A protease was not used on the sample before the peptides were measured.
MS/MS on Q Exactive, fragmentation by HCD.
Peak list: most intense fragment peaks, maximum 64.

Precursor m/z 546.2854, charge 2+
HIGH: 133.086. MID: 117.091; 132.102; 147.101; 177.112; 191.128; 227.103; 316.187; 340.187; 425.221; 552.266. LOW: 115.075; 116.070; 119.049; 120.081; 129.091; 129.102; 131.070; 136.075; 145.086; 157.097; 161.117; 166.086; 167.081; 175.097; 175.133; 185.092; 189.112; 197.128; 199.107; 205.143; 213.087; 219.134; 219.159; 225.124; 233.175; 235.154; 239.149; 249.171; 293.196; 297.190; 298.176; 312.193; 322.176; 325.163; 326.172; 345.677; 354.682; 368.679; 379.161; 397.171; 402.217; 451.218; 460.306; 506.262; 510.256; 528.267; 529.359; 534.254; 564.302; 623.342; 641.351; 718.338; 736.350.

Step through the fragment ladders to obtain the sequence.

The precursor ion (m/z 546.2854, charge 2+) has a neutral mass of 1090.556 Da.

The y-ion series, read from the C-terminus, with a start of 19.018 (water plus a proton):
y1 132.102: +113.084 = L/I
y2 219.134: +87.032 = S
y3 316.187: +97.053 = P
y5 528.267: +212.080 = a gap (could be D + P, in either order)
y6 641.351: +113.084 = L/I
Step from the last y ion to MH+: 450.21 = an unassigned stretch

The b ions, taken from the N-terminus, build up from a proton (1.007):
b ion 225.124: +224.117 = an unassigned stretch
b ion 322.176: +97.052 = P
b ion 451.218: +129.042 = E
b ion 564.302: +113.084 = L/I

So far the sequence reads <224.117>PEL<212.080>PSL, with masses in place of the unread parts. Any L could be I.

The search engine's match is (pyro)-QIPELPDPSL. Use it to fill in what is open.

Gap 224.117 -> (pyro)-QI (224.116)
Gap 212.080 -> PD (212.080)
Calculated mass 1090.555 Da; observed 1090.556 Da.

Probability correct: 0.99
Labelled peaks:
132.10: y1
316.19: y3
197.13: a2
451.22: b4
219.13: y2
528.27: y5
298.18: y3-H2O
322.18: b3
564.30: b5
510.26: y5-H2O
623.34: y6-H2O
225.12: b2
641.35: y6